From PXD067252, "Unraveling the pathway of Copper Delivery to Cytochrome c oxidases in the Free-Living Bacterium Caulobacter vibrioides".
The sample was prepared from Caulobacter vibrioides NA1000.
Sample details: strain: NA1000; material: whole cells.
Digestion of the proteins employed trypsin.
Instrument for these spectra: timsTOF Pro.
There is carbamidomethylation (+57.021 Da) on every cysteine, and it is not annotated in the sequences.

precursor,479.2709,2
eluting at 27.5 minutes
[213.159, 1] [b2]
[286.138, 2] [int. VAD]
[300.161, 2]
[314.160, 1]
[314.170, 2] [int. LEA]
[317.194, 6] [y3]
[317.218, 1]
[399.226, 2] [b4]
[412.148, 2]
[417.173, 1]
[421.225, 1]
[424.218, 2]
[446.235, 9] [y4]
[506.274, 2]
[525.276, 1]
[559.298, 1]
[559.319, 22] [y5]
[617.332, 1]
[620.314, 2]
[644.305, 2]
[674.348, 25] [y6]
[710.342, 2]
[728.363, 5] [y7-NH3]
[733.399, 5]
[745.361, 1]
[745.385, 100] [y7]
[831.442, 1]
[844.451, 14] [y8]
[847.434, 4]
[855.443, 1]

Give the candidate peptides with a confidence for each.
- LVADLEAAR [0.99]

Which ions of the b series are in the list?
b2 and b4.